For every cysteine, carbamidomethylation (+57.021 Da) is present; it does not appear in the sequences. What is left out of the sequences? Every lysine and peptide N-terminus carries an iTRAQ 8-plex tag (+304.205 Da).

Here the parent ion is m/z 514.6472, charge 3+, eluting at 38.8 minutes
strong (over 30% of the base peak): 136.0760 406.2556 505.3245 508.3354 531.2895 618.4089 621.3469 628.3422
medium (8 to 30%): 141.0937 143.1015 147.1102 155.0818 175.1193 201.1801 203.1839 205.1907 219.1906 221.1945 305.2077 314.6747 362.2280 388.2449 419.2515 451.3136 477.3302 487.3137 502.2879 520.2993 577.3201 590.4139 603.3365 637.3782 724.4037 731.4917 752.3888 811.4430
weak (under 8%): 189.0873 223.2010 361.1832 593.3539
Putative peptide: TVLISSEGK
Estimated probability: 99%
Mods: only the fixed ones
Error: -5.7 ppm
Share of listed intensity explained: 47%
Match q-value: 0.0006
Precursor neutral mass: 1540.920 Da
Order taken from the database: none
Fragment annotation:
| m/z | ion |
|---|---|
| 305.21 | tag ion |
| 406.26 | b1 |
| 451.31 | y1 |
| 477.33 | a2 |
| 487.31 | b2-H2O |
| 505.32 | b2 |
| 508.34 | y2 |
| 590.41 | a3 |
| 618.41 | b3 |
| 637.38 | y3 |
| 724.40 | y4 |
| 731.49 | b4 |
| 811.44 | y5 |

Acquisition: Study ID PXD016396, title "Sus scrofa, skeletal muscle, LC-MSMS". Species: Sus scrofa domesticus. Sample details: run type: fraction series; strain: Duroc x Landrace x Large White crossbred; material: longissimus dorsi skeletal muscle; multiplexed diets: control (1.31% lysine), lysine deficiency (0.83% lysine), lysine rescue, pooled reference; fraction: 14. The protein sample was treated with trypsin for digestion. The mass spectrometer used was Orbitrap Fusion, with HCD as the fragmentation method.